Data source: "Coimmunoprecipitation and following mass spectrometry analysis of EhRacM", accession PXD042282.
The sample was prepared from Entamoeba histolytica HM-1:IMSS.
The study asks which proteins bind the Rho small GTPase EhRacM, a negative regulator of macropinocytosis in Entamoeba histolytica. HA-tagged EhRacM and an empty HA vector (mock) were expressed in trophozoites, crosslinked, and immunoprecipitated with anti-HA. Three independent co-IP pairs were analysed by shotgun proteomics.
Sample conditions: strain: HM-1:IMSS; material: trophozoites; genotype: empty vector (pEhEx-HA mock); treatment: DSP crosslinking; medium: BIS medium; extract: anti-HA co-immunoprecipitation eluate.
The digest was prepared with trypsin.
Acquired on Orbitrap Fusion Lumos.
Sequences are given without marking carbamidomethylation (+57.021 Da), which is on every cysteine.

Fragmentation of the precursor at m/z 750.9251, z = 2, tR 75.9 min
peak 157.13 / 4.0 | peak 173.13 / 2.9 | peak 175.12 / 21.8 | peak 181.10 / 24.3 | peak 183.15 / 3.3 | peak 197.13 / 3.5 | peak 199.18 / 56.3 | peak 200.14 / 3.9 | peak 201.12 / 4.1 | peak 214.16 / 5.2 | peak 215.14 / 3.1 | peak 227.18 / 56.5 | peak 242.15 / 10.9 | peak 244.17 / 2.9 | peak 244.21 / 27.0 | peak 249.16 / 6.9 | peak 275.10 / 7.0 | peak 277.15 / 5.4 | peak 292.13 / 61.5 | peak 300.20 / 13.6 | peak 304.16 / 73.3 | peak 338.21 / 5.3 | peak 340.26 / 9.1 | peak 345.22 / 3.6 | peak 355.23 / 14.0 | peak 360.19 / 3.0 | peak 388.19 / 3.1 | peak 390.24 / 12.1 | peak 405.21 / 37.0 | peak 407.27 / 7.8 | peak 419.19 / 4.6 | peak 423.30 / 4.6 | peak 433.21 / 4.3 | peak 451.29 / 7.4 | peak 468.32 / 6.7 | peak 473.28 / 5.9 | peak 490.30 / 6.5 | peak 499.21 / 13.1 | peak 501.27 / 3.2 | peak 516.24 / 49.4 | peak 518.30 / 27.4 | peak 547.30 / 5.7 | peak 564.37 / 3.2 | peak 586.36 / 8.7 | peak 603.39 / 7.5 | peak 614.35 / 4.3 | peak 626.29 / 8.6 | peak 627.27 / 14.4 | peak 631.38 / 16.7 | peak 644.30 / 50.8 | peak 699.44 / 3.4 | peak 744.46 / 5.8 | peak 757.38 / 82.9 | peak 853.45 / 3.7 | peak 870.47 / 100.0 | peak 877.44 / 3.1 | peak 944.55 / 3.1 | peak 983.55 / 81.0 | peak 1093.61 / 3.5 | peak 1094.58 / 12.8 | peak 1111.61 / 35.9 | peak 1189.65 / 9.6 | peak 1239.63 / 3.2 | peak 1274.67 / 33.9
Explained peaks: y1 (175.12), a2 (199.18), int. QL-CO (214.16), b2 (227.18), int. QL (242.15), int. LY-CO (249.16), int. LY (277.15), int. YQ (292.13), y2 (304.16), int. LLI (340.26), int. QLL (355.23), b3 (390.24), int. LYQ (405.21), y3 (419.19), int. QLLI (468.32), a4 (490.30), y4-NH3 (499.21), b4-NH3 (501.27), y4 (516.24), b4 (518.30), y9-H2O++ (547.30), a5 (603.39), b5-NH3 (614.35), y5-H2O (626.29), y5-NH3 (627.27), b5 (631.38), y5 (644.30), b6 (744.46), y6 (757.38), y7 (870.47), y8 (983.55), y9-H2O (1093.61), y9-NH3 (1094.58), y9 (1111.61), y10 (1274.67)
Proposed sequence: LLYQLLIQPDER (confident, 99%)
Modified residues: none; Elemental formula: C69H113N17O20; Intensity explained: 84%; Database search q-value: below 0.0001; Observed mass: 1499.836 Da; Residues the ladder does not order: none